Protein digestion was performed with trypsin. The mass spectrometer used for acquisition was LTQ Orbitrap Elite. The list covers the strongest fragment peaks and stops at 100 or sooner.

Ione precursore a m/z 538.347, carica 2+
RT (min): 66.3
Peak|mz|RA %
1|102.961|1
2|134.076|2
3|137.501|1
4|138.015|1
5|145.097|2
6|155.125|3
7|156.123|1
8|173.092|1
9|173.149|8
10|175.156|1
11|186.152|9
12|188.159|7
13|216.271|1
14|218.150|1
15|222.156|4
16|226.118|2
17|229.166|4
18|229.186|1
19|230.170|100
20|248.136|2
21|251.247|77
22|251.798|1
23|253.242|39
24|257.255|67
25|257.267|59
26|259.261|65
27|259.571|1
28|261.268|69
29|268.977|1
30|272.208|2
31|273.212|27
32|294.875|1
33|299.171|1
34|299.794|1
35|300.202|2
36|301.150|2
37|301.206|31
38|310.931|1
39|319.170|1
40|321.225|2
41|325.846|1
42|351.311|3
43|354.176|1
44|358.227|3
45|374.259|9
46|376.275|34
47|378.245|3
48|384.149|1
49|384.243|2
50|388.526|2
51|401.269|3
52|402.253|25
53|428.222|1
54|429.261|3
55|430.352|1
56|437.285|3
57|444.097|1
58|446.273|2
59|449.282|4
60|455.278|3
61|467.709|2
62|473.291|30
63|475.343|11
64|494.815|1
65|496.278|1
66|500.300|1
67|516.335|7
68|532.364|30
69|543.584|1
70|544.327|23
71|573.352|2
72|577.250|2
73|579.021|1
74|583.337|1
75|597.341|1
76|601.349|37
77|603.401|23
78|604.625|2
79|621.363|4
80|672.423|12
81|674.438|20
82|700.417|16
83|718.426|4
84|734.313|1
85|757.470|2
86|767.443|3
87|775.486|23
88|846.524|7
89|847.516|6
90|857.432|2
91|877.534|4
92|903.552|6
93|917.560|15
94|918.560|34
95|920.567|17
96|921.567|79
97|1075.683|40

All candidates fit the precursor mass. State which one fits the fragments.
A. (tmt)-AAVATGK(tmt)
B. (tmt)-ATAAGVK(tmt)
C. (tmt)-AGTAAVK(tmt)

Result: B, (tmt)-ATAAGVK(tmt). b and y ions that find a matching peak: 4 for A, 12 for B and 7 for C.

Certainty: confident, 99%
Labelled peaks: 230.170 is intact tag; 273.212 is a1+; 299.171 is AAGV internal; 301.150 is TAAG internal; 301.206 is b1+; 374.259 is a2+; 376.275 is y1+; 384.243 is b2-H2O+; 402.253 is b2+; 455.278 is b3-H2O+; 473.291 is b3+; 475.343 is y2+; 516.335 is a4+; 532.364 is y3+; 544.327 is b4+; 573.352 is a5+; 583.337 is b5-H2O+; 601.349 is b5+; 603.401 is y4+; 672.423 is a6+; 674.438 is y5+; 700.417 is b6+; 757.470 is y6-H2O+; 775.486 is y6+; 1075.683 is precursor+